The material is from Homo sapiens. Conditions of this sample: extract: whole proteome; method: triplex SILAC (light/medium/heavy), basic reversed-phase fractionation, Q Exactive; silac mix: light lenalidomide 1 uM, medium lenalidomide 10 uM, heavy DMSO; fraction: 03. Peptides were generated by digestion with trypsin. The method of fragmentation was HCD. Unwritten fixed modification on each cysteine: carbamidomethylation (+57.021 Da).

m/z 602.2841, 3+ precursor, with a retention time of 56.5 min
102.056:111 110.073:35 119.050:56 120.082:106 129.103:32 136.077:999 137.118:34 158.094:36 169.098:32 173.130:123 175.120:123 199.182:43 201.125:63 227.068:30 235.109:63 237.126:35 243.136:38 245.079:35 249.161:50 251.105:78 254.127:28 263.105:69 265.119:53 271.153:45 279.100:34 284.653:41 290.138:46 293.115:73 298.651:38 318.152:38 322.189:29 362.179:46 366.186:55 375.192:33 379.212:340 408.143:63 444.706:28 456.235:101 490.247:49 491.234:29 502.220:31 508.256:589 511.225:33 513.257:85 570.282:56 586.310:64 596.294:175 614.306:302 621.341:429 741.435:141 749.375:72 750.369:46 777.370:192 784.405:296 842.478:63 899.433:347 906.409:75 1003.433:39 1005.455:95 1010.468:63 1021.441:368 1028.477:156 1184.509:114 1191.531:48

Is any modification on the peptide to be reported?
Nope.

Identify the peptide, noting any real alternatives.
NRGQGTYEDYLEGFR (firm, 99%)

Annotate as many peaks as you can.
175.120 y1 +R, 322.189 y2 +F, 379.212 y3 +G, 508.256 y4 +E, 621.341 y5 +L, 784.405 y6 +Y, 899.433 y7 +D, 1028.477 y8 +E, 271.153 b2 +NR, 456.235 b4 +GQ, 513.257 b5 +G, 614.306 b6 +T, 777.370 b7 +Y, 906.409 b8 +E, 1021.441 b9 +D, 511.225 b9^2, 1184.509 b10 +Y, 158.094 y1-NH3, 490.247 y4-H2O, 491.234 y4-NH3, 1010.468 y8-H2O, 254.127 b2-NH3, 596.294 b6-H2O, 298.651 b6-H2O^2, 444.706 b8-H2O^2, 1003.433 b9-H2O, 502.220 b9-H2O^2, 586.310 a6, 749.375 a7, 227.068 ED-H2O internal, 237.126 TY-CO internal, 243.136 LE internal, 245.079 ED internal, 251.105 DY-CO internal, 265.119 TY internal, 279.100 DY internal, 293.115 YE internal, 408.143 YED internal, 102.056 Imm-E, 120.082 Imm-F, 136.077 Imm-Y

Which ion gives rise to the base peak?
The ion Imm-Y gives the peak at m/z 136.077; it corresponds to the immonium ion of tyrosine.